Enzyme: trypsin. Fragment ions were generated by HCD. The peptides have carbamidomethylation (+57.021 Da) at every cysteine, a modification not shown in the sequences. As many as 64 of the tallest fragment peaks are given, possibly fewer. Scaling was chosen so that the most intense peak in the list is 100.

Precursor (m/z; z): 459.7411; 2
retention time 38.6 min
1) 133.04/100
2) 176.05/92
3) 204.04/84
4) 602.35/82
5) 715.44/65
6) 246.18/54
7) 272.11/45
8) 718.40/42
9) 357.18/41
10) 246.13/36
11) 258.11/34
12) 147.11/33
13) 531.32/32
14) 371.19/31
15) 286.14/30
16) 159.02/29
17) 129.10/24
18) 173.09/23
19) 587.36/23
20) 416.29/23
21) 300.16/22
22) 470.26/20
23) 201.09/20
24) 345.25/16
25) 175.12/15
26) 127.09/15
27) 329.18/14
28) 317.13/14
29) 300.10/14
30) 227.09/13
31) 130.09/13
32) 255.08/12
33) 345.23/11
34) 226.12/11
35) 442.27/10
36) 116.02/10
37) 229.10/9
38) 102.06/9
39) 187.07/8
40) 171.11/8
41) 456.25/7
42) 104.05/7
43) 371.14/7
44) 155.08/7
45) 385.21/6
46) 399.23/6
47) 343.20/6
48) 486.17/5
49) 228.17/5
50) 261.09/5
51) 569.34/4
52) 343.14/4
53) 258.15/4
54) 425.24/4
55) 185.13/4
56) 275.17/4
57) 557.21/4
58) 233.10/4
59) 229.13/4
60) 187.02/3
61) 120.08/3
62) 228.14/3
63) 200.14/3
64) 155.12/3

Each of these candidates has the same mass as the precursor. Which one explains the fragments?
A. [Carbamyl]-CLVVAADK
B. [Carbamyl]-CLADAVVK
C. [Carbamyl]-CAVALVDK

Candidate B, [Carbamyl]-CLADAVVK.

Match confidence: firm
Labelled peaks: [(147.11, "y1"), (246.18, "y2"), (345.25, "y3"), (416.29, "y4"), (531.32, "y5"), (602.35, "y6"), (715.44, "y7"), (204.04, "b1"), (317.13, "b2"), (129.10, "y1-H2O"), (130.09, "y1-NH3"), (228.17, "y2-H2O"), (176.05, "a1"), (258.11, "int ADA"), (286.14, "int DAV"), (300.16, "int LAD"), (357.18, "int ADAV"), (371.19, "int LADA"), (385.21, "int DAVV"), (133.04, "imm. C(cam)")]